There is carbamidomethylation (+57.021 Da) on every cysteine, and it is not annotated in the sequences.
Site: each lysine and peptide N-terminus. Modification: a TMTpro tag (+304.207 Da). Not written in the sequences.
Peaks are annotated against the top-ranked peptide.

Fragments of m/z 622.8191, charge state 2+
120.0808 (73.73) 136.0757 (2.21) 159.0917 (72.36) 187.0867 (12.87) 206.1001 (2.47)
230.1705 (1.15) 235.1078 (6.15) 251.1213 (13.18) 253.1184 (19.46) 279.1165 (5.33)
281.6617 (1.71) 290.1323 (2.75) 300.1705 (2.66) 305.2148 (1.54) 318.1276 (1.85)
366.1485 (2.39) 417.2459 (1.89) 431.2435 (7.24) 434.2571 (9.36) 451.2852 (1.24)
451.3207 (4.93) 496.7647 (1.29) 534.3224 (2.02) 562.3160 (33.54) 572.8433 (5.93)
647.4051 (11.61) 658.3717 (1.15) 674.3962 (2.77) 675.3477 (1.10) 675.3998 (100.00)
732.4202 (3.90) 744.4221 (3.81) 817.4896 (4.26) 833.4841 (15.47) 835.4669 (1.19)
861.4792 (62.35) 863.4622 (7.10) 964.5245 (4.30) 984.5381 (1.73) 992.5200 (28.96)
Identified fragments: y2 = 253.1184; b1 = 434.2571; b2 = 562.3160; b3 = 675.3998; b4 = 861.4792; b5 = 992.5200; y2-H2O = 235.1078; y3-H2O = 366.1485; b3-NH3 = 658.3717; a2 = 534.3224; a3 = 647.4051; a4 = 833.4841; a5 = 964.5245; internal MF-CO = 251.1213; internal MF = 279.1165; internal WM-CO = 290.1323; internal LW = 300.1705; internal WM = 318.1276; F immonium = 120.0808; W immonium = 159.0917; tag ion = 305.2148
Call: EQLWMFS
ID confidence: probable, 95%
Modified residues: only the fixed ones; Elemental formula: C52[13C]7H86N10[15N]2O15S; Theoretical neutral mass: 1243.6232 Da; Error: +0.4 ppm; Bonds covered: 5 of 6; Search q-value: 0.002; Protein's organism: Mus musculus; Stretches of unproven order: F6-S7

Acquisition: The sample under study is from Mus musculus. Sample details: extract: streptavidin-enriched biotinylated proteins; fraction: fraction 7. Enzymatic digestion was performed using trypsin. Precursor fragmentation: HCD.